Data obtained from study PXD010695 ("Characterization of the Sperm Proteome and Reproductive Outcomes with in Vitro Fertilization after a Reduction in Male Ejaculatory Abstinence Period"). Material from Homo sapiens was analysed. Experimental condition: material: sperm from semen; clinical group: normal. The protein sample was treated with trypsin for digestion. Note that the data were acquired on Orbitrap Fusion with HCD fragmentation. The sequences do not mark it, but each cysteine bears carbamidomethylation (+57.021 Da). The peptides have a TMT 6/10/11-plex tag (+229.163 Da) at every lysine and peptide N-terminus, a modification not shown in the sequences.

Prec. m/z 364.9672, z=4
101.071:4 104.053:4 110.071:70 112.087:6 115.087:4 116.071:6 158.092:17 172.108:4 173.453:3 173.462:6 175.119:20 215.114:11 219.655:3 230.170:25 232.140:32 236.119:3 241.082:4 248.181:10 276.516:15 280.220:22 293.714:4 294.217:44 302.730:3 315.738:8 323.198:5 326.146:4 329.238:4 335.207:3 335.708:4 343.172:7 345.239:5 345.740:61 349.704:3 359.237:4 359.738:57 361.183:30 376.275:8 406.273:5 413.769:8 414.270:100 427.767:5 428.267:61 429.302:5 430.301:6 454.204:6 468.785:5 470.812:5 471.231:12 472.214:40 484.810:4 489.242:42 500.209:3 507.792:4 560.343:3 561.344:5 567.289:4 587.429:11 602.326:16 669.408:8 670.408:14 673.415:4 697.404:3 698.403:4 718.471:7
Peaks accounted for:
175.119: y1
232.140: y2
361.183: y3
489.242: y4
602.326: y5
587.429: b1
294.217: b1^2
718.471: b2
359.738: b2^2
428.267: b3^2
484.810: b4^2
158.092: y1-17
215.114: y2-17
343.172: y3-18
471.231: y4-18
472.214: y4-17
236.119: y4-18^2
101.071: imm. Q
104.053: imm. M
110.071: imm. H
112.087: imm. R-17
230.170: intact tag
Peptide: KMHLQEGR (prob. 99%)
Mods: only the fixed ones
Intensity explained: 57%
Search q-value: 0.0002
Protein: Formin-binding protein 1-like (FNBP1L, Q5T0N5)
Observed mass: 1455.840 Da
Order taken from the database: none